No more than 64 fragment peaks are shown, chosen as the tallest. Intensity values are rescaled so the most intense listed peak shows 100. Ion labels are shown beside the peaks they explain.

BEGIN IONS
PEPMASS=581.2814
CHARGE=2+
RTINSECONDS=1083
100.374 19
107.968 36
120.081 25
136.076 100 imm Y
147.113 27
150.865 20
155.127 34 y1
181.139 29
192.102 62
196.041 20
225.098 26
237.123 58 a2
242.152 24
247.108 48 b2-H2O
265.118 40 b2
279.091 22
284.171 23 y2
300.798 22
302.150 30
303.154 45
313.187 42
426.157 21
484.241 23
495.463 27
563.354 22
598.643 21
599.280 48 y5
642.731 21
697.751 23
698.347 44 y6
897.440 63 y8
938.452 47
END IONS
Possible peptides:
* YTAQVDAEEK[+8.0142] | 0.99
PTMs: a heavy SILAC label on K10
Chemical formula: C43[13C]6H76N10[15N]2O20
Mass error: +3.6 ppm
Bonds covered: 5 of 9
Protein's organism: Homo sapiens

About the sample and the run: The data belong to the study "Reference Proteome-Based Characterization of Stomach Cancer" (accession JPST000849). Taxon: Homo sapiens. Conditions of this sample: strain: MKN-74; material: cells; health: stomach cancer; fraction: fraction 7. The peptides result from digestion with trypsin. Acquisition: HCD on Q Exactive.